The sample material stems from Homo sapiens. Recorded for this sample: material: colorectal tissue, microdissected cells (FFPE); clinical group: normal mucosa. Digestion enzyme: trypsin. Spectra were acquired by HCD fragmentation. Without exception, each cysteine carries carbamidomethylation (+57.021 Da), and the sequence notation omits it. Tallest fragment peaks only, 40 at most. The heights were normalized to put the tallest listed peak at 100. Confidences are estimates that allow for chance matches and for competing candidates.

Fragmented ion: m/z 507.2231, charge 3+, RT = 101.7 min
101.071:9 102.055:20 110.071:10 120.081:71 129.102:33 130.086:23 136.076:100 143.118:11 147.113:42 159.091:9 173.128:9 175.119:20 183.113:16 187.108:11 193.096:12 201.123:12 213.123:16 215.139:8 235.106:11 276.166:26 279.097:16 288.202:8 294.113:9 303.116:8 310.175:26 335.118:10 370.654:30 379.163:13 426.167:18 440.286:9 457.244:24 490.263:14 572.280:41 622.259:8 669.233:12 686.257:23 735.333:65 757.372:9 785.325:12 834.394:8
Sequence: GTHM[Oxidation]ENVYDFYK [99%]
Modified residues: oxidation on M4; Share of listed intensity explained: 63%; Cleavages seen: 5 of 11; Protein match: Hydroxymethylglutaryl-CoA synthase, mitochondrial (HMGCS2, P54868); Taxon: Homo sapiens; Neutral mass: 1518.647 Da
Explained peaks: 147.113 (y1+); 310.175 (y2+); 457.244 (y3+); 735.333 (y5+); 834.394 (y6+); 686.257 (b6+); 785.325 (b7+); 129.102 (y1-H2O+); 130.086 (y1-NH3+); 622.259 (b6-CH4SO+); 669.233 (b6-NH3+); 335.118 (b6-NH3++); 279.097 (internal YD); 426.167 (internal YDF); 102.055 (imm(E)); 110.071 (imm(H)); 120.081 (imm(F)); 136.076 (imm(Y))